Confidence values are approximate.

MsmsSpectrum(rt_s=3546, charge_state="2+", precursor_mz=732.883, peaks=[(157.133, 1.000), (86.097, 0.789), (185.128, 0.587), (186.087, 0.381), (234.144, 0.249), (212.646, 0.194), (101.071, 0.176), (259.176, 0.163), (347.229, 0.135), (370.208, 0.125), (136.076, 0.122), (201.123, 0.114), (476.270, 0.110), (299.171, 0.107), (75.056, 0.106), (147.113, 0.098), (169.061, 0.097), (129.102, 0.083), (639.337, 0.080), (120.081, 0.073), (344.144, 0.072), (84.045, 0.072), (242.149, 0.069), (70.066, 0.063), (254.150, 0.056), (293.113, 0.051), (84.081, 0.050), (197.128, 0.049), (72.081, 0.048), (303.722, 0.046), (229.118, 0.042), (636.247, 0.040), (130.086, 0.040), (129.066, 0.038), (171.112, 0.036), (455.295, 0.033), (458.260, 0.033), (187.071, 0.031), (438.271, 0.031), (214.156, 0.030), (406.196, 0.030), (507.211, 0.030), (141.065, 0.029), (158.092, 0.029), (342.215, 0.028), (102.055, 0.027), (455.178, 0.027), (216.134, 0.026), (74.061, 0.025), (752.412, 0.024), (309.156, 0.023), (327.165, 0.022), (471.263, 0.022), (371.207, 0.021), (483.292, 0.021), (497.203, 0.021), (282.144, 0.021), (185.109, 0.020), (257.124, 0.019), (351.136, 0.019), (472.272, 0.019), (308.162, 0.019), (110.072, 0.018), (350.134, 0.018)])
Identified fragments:
84.045: imm(E-H2O)
84.081: imm(K-NH3)
86.097: imm(L/I)
101.071: imm(Q)
102.055: imm(E)
129.102: y1-H2O
130.086: y1-NH3
136.076: imm(Y)
147.113: y1
157.133: a2
158.092: internal GQ-CO
171.112: internal LG
185.128: b2
186.087: internal GQ
201.123: internal IS
214.156: a3
216.134: y2-H2O
229.118: internal ID
234.144: y2
242.149: b3
293.113: internal YE
299.171: internal LGQ
342.215: a4
344.144: internal IDD
347.229: y3
370.208: b4
406.196: internal LYE
455.295: a5
458.260: y4-H2O
476.270: y4
483.292: b5
507.211: internal DDLY
639.337: y5
752.412: y6
Peptide: ALGQIDDLYEISK
Conf.: very high
Monoisotopic mass: 1463.7508 Da
Share of listed intensity explained: 78%
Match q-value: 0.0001
Observed mass: 1463.751 Da
Order not shown by the fragments: A1-L2

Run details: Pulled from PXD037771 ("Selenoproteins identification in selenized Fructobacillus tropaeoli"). Organism: Fructobacillus tropaeoli. The protease here was trypsin. MS/MS on Q Exactive HF, fragmentation by HCD.